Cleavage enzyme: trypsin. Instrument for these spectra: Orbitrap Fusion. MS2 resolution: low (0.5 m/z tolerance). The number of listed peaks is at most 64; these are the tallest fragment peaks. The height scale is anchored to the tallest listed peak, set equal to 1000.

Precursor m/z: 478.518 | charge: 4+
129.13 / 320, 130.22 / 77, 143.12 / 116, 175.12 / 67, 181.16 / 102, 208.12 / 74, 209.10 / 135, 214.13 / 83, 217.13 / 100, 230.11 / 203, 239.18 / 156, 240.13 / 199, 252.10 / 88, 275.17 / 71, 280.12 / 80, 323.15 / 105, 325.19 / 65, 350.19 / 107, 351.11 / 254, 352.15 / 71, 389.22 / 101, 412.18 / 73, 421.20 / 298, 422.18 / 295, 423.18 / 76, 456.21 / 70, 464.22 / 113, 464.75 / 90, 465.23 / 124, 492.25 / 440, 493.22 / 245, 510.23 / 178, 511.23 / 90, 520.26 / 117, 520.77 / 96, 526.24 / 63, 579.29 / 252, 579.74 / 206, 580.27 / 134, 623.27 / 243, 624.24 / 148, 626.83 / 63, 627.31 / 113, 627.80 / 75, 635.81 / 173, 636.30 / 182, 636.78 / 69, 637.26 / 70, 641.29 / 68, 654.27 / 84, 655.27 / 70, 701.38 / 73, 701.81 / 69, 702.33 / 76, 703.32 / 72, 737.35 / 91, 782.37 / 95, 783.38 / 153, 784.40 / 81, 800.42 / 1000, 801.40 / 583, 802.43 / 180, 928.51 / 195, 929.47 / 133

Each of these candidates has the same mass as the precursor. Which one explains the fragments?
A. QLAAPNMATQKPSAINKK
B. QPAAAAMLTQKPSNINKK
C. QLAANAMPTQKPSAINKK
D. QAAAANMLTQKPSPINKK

Answer: B
The matched b and y ions number 7 for A, 15 for B, 7 for C and 8 for D.

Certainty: 99%
Assignments:
- 129.13: y1-18
- 208.12: b2-18
- 209.10: b2-17
- 275.17: y2
- 280.12: b3-17
- 350.19: b4-18
- 351.11: b4-17
- 389.22: y3
- 421.20: b5-18
- 464.75: y8^2
- 492.25: b10^2
- 510.23: b6
- 579.29: y10^2
- 623.27: b7-18
- 626.83: y11-18^2
- 636.30: y11^2
- 641.29: b7
- 701.38: y12^2
- 737.35: b8-17 or y13^2
- 782.37: y7-18
- 783.38: y7-17
- 784.40: y7-17 13C
- 800.42: y7
- 801.40: y7 13C
- 928.51: y8
- 929.47: y8 13C